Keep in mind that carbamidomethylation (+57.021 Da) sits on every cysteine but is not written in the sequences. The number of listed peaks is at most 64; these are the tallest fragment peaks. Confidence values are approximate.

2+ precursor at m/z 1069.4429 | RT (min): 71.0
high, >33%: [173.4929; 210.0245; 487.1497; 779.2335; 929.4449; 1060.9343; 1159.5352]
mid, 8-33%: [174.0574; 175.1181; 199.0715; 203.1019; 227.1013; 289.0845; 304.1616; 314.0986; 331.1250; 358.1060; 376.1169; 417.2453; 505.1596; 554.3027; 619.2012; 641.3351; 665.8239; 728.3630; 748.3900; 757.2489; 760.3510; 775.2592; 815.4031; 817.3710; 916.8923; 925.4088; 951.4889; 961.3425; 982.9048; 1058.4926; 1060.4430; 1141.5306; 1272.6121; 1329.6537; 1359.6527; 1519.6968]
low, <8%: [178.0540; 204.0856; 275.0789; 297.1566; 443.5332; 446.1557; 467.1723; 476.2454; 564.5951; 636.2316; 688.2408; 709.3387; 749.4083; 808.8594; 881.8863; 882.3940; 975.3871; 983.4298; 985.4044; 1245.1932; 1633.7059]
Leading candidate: [+42.0106]-MDSENCSITENSSSHLER
ID confidence: high
Mods: acetylation on the N-terminus; Elemental formula: C82H132N26O37S2; Calculated mass: 2136.8688 Da; Error: +1.1 ppm; Intensity explained: 68%; Bonds covered: 17 of 17; Neutral mass: 2136.871 Da; Order taken from the database: none
Annotation: {"b(1)": 174.0574, "y(1)": 175.1181, "internal NC": 275.0789, "b(2)": 289.0845, "y(2)": 304.1616, "internal SEN": 331.1250, "b(3)-H2O": 358.1060, "b(3)": 376.1169, "y(3)": 417.2453, "b(4)-H2O": 487.1497, "b(4)": 505.1596, "y(4)": 554.3027, "b(5)": 619.2012, "y(5)": 641.3351, "y(6)": 728.3630, "y(13)++": 760.3510, "b(6)": 779.2335, "y(14)-NH3++": 808.8594, "y(7)": 815.4031, "y(14)++": 817.3710, "y(15)++": 881.8863, "y(15)++ isotope": 882.3940, "y(16)-NH3++": 916.8923, "y(16)++": 925.4088, "y(8)": 929.4449, "b(8)-H2O": 961.3425, "y(17)++": 982.9048, "y(9)": 1058.4926, "parent-H2O++": 1060.4430, "parent-NH3++": 1060.9343, "y(10)-H2O": 1141.5306, "y(10)": 1159.5352, "y(11)": 1272.6121, "y(12)": 1359.6527, "y(13)": 1519.6968, "y(14)": 1633.7059}

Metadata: This sample is of Mus musculus origin. The digest was prepared with trypsin. Instrument = Orbitrap Fusion Lumos; fragmentation = HCD.